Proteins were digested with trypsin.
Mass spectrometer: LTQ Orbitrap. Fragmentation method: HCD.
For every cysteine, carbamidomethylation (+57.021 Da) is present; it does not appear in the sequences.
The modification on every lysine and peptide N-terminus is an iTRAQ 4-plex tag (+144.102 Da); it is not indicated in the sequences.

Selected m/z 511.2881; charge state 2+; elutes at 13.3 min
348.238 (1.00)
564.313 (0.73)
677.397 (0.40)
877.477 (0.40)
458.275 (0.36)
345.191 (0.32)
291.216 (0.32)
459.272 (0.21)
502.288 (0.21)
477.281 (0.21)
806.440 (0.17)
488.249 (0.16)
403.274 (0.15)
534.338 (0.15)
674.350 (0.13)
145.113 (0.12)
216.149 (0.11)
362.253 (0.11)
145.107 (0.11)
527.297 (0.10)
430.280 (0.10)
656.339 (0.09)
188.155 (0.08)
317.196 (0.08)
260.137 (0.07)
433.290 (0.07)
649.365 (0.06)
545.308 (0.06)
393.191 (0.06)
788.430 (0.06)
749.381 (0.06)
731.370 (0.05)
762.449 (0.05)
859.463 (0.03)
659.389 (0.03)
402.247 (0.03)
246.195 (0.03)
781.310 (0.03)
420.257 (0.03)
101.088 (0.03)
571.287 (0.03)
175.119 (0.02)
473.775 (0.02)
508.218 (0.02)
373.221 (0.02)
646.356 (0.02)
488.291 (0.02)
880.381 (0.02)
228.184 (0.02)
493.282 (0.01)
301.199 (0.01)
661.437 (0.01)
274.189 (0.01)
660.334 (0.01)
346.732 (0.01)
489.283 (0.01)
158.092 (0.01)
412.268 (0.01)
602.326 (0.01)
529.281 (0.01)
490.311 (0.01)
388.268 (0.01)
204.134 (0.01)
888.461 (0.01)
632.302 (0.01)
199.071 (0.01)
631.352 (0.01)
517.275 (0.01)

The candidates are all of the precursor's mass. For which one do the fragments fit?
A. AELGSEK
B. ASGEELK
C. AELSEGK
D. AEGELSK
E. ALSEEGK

Option C. b and y ions matched: 10 for A, 4 for B, 12 for C, 6 for D and 8 for E.

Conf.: 0.98
Peak assignments: a1 at 188.16, b1 at 216.15, y1-17 at 274.19, y1 at 291.22, a2 at 317.20, b2 at 345.19, y2 at 348.24, a3 at 430.28, b3 at 458.28, y3-18 at 459.27, y3 at 477.28, prec-18^2+ at 502.29, b4-18 at 527.30, b4 at 545.31, y4 at 564.31, a5 at 646.36, b5-18 at 656.34, y5-18 at 659.39, b5 at 674.35, y5 at 677.40, b6 at 731.37, y6-18 at 788.43, y6 at 806.44